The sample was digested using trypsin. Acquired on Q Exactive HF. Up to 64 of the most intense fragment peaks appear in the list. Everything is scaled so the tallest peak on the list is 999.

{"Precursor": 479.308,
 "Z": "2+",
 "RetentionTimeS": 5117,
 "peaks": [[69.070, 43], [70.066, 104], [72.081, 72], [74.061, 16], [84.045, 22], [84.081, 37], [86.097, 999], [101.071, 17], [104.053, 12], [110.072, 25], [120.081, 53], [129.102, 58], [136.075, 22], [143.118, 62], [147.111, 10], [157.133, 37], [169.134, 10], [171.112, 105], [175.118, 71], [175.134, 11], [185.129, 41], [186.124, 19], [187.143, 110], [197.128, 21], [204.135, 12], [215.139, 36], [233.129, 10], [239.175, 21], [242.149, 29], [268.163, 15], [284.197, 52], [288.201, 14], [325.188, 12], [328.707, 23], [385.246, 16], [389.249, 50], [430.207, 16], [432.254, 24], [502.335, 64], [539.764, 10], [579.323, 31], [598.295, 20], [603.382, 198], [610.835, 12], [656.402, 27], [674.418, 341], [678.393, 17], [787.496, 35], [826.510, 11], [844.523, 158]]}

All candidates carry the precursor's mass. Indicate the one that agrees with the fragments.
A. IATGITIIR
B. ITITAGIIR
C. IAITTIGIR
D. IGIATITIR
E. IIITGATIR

D
Compare the matched b and y ions: 5 for A, 4 for B, 4 for C, 10 for D and 4 for E.

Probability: 0.99
Interpreted peaks:
- imm L/I, 86.10
- y6, 674.42
- y5, 603.38
- y8, 844.52
- internal TI-CO, 187.14
- b2, 171.11
- y1, 175.12
- y4, 502.34
- a2, 143.12
- b3, 284.20
- y3, 389.25
- internal IA, 185.13
- internal IA-CO, 157.13
- internal TI, 215.14
- y7, 787.50
- internal GIA, 242.15
- y6-H2O, 656.40
- y6-H2O²⁺, 328.71
- internal TI-H2O, 197.13
- y7-H2O²⁺, 385.25
- imm T, 74.06
- y2, 288.20
- y8-H2O, 826.51